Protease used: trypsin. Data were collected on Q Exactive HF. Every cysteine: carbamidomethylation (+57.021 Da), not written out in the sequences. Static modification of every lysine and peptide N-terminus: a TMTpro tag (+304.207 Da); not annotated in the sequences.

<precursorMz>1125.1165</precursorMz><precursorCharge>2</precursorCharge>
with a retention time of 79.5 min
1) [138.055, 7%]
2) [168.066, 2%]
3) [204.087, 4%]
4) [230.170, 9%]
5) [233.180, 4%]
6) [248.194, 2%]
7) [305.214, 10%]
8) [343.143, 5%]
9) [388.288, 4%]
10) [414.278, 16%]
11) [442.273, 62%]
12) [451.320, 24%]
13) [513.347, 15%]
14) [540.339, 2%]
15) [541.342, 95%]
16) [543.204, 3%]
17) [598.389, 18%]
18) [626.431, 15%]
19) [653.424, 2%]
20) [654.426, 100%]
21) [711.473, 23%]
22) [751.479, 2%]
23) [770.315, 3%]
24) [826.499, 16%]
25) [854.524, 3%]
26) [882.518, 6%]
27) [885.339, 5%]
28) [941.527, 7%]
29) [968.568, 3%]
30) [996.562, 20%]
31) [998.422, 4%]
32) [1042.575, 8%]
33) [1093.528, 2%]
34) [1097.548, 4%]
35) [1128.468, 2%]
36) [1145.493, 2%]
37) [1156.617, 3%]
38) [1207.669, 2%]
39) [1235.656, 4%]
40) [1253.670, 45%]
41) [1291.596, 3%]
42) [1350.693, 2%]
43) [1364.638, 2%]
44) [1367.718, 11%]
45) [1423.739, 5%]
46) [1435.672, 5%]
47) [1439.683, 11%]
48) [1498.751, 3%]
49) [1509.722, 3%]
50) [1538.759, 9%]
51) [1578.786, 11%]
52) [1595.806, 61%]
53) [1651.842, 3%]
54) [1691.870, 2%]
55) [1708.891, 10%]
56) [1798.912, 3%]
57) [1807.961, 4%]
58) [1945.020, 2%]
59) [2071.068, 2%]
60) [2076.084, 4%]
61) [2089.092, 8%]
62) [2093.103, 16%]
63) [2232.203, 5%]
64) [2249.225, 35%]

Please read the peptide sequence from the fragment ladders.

Precursor record: m/z 1125.1165 | charge 2+ | neutral mass 2248.218 Da.

y ladder from the C-terminus, baseline water + proton = 19.018:
y1 451.320: +432.302 = K(+304.21)
y2 598.389: +147.069 = F
y3 711.473: +113.084 = L/I
y4 826.499: +115.026 = D
y5 941.527: +115.028 = D
y6 1042.575: +101.048 = T
y7 1156.617: +114.042 = N
y8 1253.670: +97.053 = P
y9 1367.718: +114.048 = N
y10 1498.751: +131.033 = M
y11 1595.806: +97.055 = P
y12 1708.891: +113.085 = L/I
y13 1807.961: +99.070 = V
Intact peptide (MH+) less the final y ion: 441.26 = H with the terminal +304.21

In the b series, reading runs from the N-terminus and begins at a proton (1.007):
b1 442.273: +441.266 = H with the terminal +304.21
b2 541.342: +99.069 = V
b3 654.426: +113.084 = L/I
b4 751.479: +97.053 = P
b5 882.518: +131.039 = M
b6 996.562: +114.044 = N
b8 1207.669: +211.107 = a gap that could be N + P
b10 1423.739: +216.070 = a gap that could be D + T, or E + S
b11 1538.759: +115.020 = D
b12 1651.842: +113.083 = L/I
b13 1798.912: +147.070 = F
Between the last b ion and the whole peptide (MH+ - H2O): 432.30 = K(+304.21)

The matched peptide reads HVIPMNPNTDDLFK and has a calculated mass of 2248.217 Da. The ladders do not distinguish L from I.

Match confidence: 0.99
Labelled peaks: {"b(3)": 654.43, "b(2)": 541.34, "b(1)": 442.27, "y(11)": 1595.81, "y(8)": 1253.67, "prec": 2249.23, "y(1)": 451.32, "y(3)": 711.47, "b(6)": 996.56, "y(2)": 598.39, "y(4)": 826.50, "a(1)": 414.28, "a(2)": 513.35, "a(3)": 626.43, "y(11)-NH3": 1578.79, "y(9)": 1367.72, "y(12)": 1708.89, "cleaved tag": 305.21, "b(11)": 1538.76, "y(6)": 1042.58, "y(5)": 941.53, "b(5)": 882.52, "int PMN": 343.14, "b(10)": 1423.74, "y(8)-H2O": 1235.66, "y(13)": 1807.96, "y(10)": 1498.75, "int PNTDD": 543.20, "a(6)": 968.57, "b(12)": 1651.84, "b(13)": 1798.91, "y(7)": 1156.62, "a(5)": 854.52, "y(9)-NH3": 1350.69, "b(8)": 1207.67, "b(4)": 751.48, "y(12)-NH3": 1691.87}